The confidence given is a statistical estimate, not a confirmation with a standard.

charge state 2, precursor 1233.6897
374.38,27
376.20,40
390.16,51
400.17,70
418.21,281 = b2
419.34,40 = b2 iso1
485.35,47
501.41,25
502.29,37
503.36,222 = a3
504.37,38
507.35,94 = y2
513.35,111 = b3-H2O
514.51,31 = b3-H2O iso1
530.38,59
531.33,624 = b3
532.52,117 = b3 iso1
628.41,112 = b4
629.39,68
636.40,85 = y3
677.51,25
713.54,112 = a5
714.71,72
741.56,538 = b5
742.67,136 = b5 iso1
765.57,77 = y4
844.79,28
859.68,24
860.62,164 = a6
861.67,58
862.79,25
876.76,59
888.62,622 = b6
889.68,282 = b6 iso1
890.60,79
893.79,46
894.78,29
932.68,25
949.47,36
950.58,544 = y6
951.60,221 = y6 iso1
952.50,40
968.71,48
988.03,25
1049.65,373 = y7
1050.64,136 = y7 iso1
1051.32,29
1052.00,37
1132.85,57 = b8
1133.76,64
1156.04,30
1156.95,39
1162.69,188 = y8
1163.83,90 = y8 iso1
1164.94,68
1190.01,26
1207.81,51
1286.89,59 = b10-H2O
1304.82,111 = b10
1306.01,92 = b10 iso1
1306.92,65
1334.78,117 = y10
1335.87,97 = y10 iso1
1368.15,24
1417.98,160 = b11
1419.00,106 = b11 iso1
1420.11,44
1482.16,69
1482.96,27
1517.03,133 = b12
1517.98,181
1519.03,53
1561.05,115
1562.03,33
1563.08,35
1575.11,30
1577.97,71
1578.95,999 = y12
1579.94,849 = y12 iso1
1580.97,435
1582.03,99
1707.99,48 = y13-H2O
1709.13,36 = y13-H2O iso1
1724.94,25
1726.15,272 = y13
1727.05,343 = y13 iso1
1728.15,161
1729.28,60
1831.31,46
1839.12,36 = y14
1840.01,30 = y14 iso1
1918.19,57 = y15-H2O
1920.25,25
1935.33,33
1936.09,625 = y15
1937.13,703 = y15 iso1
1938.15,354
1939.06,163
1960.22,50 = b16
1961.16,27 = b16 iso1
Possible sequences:
  (tmt)-TSLPIFPFTAIVGQEEMK(tmt): near certain, 99%
Modifications: a TMT 6/10/11-plex tag on the N-terminus and a TMT 6/10/11-plex tag on K18
Precursor mass error: +0.1 ppm
Matched intensity: 74%
Bonds covered: 12 of 17
From protein: Magnesium chelatase (PCAL00307_LOCUS2124, A0A7S3ZL29)
Residues: 9-26
Organism: Pelagomonas calceolata

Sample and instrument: The sample was sourced from Pelagomonas calceolata. Proteins were proteolysed with trypsin. The spectra come from LTQ Orbitrap Velos, and fragmentation was by CID. The fragment scans are low resolution (about ±0.5 m/z).